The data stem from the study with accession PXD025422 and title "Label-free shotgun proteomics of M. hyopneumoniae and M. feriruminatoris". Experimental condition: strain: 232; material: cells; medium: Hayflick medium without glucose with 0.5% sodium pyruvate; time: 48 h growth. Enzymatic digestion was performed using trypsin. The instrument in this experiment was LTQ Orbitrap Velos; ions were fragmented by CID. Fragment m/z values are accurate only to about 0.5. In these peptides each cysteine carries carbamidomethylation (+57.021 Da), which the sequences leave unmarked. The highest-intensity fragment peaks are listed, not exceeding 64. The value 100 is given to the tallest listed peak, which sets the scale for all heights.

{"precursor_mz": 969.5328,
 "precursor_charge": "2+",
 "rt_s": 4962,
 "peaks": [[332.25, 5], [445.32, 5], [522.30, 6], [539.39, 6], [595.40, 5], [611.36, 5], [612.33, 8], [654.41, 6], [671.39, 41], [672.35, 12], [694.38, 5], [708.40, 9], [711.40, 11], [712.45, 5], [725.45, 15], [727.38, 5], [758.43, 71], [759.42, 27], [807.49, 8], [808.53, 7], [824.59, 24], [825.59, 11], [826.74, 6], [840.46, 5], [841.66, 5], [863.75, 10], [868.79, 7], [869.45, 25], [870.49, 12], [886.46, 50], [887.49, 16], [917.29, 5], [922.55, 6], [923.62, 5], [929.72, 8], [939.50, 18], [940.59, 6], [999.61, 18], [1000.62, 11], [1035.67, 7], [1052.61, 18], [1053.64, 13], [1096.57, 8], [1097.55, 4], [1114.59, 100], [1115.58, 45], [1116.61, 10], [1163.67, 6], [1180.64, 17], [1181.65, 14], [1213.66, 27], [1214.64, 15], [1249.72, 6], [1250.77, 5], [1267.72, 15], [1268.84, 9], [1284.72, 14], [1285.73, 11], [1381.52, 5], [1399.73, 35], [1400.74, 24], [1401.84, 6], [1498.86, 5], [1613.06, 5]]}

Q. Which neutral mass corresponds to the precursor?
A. 1937.051 Da. Working: subtract the proton mass 1.00728 from the m/z, then multiply by 2.

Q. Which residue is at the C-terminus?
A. K, that is, lysine.

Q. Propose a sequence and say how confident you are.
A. IVINVDAVDIQSPELNAK (99%)

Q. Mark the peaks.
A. 332.25 y(3), 445.32 y(4), 522.30 b(5)-NH3, 539.39 b(5), 671.39 y(6), 672.35 y(6) isotope, 708.40 b(7)-NH3, 725.45 b(7), 758.43 y(7), 759.42 y(7) isotope, 807.49 b(8)-NH3, 824.59 b(8), 825.59 b(8) isotope, 863.75 y(16)++, 869.45 y(8)-NH3, 870.49 y(8)-NH3 isotope, 886.46 y(8), 887.49 y(8) isotope, 922.55 b(9)-NH3, 939.50 b(9), 940.59 b(9) isotope, 999.61 y(9), 1000.62 y(9) isotope, 1035.67 b(10)-NH3, 1052.61 b(10), 1053.64 b(10) isotope, 1096.57 y(10)-H2O, 1114.59 y(10), 1115.58 y(10) isotope, 1163.67 b(11)-NH3, 1180.64 b(11), 1181.65 b(11) isotope, 1213.66 y(11), 1214.64 y(11) isotope, 1249.72 b(12)-H2O, 1267.72 b(12), 1268.84 b(12) isotope, 1284.72 y(12), 1285.73 y(12) isotope, 1399.73 y(13), 1400.74 y(13) isotope, 1498.86 y(14)

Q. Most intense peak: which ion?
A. The signal at m/z 1114.59 is annotated y(10): the last 10 residues (DIQSPELNAK), charge 1+.

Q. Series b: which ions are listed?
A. b5, b7, b8, b9, b10, b11 and b12.

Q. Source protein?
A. Small ribosomal subunit protein uS3 (rpsC, Q601K8, Mesomycoplasma hyopneumoniae), residues 101 to 118.